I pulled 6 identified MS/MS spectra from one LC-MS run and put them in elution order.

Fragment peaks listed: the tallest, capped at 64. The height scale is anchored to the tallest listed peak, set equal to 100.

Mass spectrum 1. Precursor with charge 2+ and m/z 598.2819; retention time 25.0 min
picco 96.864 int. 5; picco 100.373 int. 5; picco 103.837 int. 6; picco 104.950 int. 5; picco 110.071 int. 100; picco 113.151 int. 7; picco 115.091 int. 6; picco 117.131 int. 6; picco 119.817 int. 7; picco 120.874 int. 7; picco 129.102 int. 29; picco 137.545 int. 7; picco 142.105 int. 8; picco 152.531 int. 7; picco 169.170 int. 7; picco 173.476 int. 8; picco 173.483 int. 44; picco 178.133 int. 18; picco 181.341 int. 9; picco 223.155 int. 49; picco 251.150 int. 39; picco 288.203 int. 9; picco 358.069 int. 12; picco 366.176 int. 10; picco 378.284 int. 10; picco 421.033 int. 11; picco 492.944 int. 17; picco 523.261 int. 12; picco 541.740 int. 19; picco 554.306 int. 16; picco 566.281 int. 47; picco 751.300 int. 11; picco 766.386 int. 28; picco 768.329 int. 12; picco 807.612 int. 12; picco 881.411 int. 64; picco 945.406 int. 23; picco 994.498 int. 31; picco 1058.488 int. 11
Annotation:
288.203 y2 +RL
554.306 y4 +HE
945.406 y7 +DM[+15.9949]E
1058.488 y8 +L
251.150 b2 +HL
366.176 b3 +D
766.386 y6-CH4SO
881.411 y7-CH4SO
994.498 y8-CH4SO
223.155 a2
566.281 precursor-CH4SO++
110.071 imm. H
Sequences that fit: {"HLDM[+15.9949]EHERL": 0.99}
Share of listed intensity explained: 58% | Observed mass: 1194.549 Da

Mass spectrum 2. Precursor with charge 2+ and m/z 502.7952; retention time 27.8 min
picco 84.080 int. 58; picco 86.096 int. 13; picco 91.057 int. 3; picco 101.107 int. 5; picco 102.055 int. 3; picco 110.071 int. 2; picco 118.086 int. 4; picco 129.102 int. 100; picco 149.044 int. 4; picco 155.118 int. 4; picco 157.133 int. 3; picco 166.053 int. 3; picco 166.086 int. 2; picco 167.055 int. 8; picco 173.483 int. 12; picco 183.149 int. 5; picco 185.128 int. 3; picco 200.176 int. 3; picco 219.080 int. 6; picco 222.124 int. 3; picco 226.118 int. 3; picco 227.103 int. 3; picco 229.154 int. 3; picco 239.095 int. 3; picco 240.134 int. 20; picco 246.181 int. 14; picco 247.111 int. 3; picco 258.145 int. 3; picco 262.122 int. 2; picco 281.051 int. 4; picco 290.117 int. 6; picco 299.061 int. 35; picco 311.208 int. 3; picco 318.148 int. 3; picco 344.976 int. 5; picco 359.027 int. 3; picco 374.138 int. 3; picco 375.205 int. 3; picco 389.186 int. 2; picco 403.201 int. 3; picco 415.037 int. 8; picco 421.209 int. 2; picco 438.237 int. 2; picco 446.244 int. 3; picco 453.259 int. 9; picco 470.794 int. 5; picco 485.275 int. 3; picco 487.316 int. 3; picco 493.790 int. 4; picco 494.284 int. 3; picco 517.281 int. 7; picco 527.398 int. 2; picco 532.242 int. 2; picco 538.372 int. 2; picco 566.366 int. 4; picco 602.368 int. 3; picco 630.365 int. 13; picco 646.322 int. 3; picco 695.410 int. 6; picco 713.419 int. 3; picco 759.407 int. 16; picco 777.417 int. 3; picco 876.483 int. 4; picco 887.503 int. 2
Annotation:
118.086 y1 +V
246.181 y2 +K
777.417 y7
876.483 y8 +V
375.205 b3 +KVM[+15.9949]
446.244 b4 +A
517.281 b5 +A
630.365 b6 +I
759.407 b7 +E
887.503 b8 +K
229.154 y2-NH3
713.419 y7-CH4SO
311.208 b3-CH4SO
566.366 b6-CH4SO
695.410 b7-CH4SO
101.107 a1
200.176 a2
602.368 a6
470.794 precursor-CH4SO++
493.790 precursor-H2O++
494.284 precursor-NH3++
290.117 M[+15.9949]AA internal
318.148 VM[+15.9949]A internal
389.186 VM[+15.9949]AA internal
403.201 M[+15.9949]AAI internal
84.080 imm. K-NH3
86.096 imm. L/I
102.055 imm. E
Sequences that fit: {"KVM[+15.9949]AAIEKV": 0.99}
Share of listed intensity explained: 41% | Observed mass: 1003.576 Da

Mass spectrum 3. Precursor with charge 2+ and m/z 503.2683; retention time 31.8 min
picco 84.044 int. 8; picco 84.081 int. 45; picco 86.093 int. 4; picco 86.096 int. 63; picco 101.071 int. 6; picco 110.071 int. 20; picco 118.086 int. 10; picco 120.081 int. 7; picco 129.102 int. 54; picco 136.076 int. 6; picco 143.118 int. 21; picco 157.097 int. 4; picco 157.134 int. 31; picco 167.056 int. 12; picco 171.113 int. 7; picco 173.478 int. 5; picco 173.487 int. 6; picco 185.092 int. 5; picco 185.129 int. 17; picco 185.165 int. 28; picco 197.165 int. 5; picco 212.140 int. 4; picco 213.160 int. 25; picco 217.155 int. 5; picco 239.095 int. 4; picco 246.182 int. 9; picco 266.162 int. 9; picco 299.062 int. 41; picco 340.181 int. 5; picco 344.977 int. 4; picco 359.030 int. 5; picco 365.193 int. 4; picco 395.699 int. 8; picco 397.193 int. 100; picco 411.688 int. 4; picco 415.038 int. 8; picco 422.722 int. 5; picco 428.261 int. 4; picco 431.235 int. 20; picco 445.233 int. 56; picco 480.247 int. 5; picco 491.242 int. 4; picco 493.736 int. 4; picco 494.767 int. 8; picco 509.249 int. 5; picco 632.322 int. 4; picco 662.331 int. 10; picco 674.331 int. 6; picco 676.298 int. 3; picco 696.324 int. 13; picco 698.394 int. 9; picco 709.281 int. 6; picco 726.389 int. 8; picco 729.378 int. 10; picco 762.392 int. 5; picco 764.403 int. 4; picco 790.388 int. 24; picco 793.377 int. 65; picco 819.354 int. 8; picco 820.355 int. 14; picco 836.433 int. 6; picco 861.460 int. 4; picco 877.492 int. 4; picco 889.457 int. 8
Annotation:
118.086 y1 +V
246.182 y2 +K
480.247 y4 +SM[+15.9949]
696.324 y6 +SE
793.377 y7 +P
397.193 y7++
213.160 b2 +VL
632.322 y6-CH4SO
729.378 y7-CH4SO
365.193 y7-CH4SO++
185.165 a2
676.298 PSESM[+15.9949]K internal
84.044 imm. E-H2O
84.081 imm. K-NH3
86.096 imm. L/I
Sequences that fit: {"VLPSESM[+15.9949]KV": 0.99}
Share of listed intensity explained: 42% | Observed mass: 1004.522 Da
Likely interfering peptide: GLTRSM[+15.9949]QVV (2+), giving b2 171.113, y2 217.155, b4 428.261, b6 662.331, b7 790.388, y7 836.433, b8 889.457

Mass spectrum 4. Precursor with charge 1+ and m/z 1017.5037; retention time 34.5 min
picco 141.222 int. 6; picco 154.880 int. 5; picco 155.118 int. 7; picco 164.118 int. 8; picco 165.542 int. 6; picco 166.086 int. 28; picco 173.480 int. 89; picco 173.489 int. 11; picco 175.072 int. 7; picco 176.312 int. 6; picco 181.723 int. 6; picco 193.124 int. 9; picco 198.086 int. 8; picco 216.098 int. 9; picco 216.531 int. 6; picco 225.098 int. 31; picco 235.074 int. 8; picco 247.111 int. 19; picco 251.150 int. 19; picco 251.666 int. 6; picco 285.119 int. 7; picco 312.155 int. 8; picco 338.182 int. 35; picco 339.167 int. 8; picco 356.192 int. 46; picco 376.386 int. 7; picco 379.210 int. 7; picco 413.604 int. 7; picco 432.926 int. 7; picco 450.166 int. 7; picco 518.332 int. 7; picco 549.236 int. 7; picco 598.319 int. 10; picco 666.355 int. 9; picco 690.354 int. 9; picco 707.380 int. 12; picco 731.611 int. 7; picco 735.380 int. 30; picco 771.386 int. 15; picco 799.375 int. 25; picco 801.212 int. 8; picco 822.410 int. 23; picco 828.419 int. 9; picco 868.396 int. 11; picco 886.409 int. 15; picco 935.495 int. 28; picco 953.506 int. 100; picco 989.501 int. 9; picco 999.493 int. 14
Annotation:
356.192 y3 +HSL
247.111 b2 +VM[+15.9949]
549.236 b5 +SSQ
799.375 b7 +LH
886.409 b8 +S
338.182 y3-H2O
666.355 y6-H2O
598.319 b6-CH4SO
735.380 b7-CH4SO
822.410 b8-CH4SO
868.396 b8-H2O
771.386 a7
953.506 precursor-CH4SO
999.493 precursor-H2O
379.210 QLH internal
450.166 M[+15.9949]SSQ internal
Sequences that fit: {"VM[+15.9949]SSQLHSL": 0.99}
Share of listed intensity explained: 48% | Observed mass: 1016.496 Da

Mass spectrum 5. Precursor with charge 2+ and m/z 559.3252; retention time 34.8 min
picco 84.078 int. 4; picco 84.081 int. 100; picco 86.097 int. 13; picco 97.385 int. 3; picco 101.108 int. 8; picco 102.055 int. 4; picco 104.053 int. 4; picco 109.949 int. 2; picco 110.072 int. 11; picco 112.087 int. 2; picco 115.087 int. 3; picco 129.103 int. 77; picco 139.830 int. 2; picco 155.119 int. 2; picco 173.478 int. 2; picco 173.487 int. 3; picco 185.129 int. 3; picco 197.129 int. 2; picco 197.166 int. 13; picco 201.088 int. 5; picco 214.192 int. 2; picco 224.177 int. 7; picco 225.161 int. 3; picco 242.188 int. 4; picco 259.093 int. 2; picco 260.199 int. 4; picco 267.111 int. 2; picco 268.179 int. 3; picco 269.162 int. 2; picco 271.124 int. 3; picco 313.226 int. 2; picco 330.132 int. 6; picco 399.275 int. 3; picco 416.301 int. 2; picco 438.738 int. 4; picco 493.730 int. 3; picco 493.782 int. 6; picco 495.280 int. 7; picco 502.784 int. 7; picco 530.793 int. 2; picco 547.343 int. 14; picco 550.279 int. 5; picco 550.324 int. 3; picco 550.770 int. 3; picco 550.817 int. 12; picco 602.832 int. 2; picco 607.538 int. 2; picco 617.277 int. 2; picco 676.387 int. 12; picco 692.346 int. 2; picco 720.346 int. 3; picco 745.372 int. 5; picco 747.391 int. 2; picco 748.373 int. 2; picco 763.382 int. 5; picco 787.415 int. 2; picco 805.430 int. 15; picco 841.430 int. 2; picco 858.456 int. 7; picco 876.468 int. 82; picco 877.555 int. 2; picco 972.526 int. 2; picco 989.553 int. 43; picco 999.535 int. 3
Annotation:
260.199 y2 +KL
416.301 y3 +R
547.343 y4 +M
676.387 y5 +E
805.430 y6 +E
876.468 y7 +A
438.738 y7++
989.553 y8 +L
495.280 y8++
242.188 b2 +KL
313.226 b3 +A
858.456 b7
493.782 b8++ +K
399.275 y3-NH3
787.415 y6-H2O
972.526 y8-NH3
224.177 b2-H2O
225.161 b2-NH3
841.430 b7-NH3
101.108 a1
214.192 a2
550.324 precursor-H2O++
550.817 precursor-NH3++
185.129 LA internal
201.088 AE internal
259.093 EE internal
330.132 AEE internal
84.081 imm. K-NH3
86.097 imm. L/I
102.055 imm. E
104.053 imm. M
112.087 imm. R-NH3
Sequences that fit: {"KLAEEMRKL": 0.99}
Share of listed intensity explained: 68% | Observed mass: 1116.636 Da

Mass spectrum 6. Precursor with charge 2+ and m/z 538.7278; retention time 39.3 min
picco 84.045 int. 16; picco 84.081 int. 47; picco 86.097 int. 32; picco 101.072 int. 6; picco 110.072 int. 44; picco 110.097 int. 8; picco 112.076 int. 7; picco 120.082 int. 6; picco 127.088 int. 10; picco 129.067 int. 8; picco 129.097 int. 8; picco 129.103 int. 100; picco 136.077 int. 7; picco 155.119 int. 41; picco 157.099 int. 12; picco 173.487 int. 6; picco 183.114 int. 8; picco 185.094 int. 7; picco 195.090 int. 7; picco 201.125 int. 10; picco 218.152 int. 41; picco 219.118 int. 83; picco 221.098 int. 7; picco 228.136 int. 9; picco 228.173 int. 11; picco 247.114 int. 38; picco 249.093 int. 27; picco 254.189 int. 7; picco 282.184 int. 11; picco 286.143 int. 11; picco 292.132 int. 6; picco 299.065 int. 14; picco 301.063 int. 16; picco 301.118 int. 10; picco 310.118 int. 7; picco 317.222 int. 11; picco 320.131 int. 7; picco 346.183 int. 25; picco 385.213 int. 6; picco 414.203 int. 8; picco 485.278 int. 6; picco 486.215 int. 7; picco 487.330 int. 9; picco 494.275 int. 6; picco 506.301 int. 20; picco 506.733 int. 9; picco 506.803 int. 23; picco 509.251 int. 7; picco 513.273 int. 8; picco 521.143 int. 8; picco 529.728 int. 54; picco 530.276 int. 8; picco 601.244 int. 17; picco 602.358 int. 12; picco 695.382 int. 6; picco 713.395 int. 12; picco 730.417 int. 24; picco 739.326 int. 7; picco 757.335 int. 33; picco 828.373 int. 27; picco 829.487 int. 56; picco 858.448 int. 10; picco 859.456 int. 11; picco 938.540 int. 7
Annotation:
292.132 y2 +SW
486.215 y4 +GH
601.244 y5 +D
757.335 y7 +GV
828.373 y8 +A
249.093 b2 +M[+15.9949]T
320.131 b3 +A
739.326 y7-H2O
185.094 b2-CH4SO
221.098 a2
506.733 precursor-CH4SO++
529.728 precursor-H2O++
228.136 AGV internal
310.118 DGH internal
110.072 imm. H
Sequences that fit: {"M[+15.9949]TAGVDGHSW": 0.99}
Share of listed intensity explained: 24% | Observed mass: 1075.441 Da
Likely interfering peptide: M[+15.9949]VVQDGIVKA (2+), giving y2 218.152, b2 247.114, y3 317.222, b3 346.183, y5 487.330, y6 602.358, y7 730.417, y8 829.487, b8 858.448

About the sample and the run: The biological material was derived from Homo sapiens. Experimental condition: run type: fraction series; strain: SK-N-MC expressing HLA-A*02:01; material: cells; health: Ewing sarcoma; treatment: interferon gamma; dose: 100 IU/mL; time: 24 h; extract: HLA class I peptides (bb7.2 immunoprecipitation); fraction: 6. Digestion protocol: none (no protease). Run on Orbitrap Fusion, fragmented with HCD.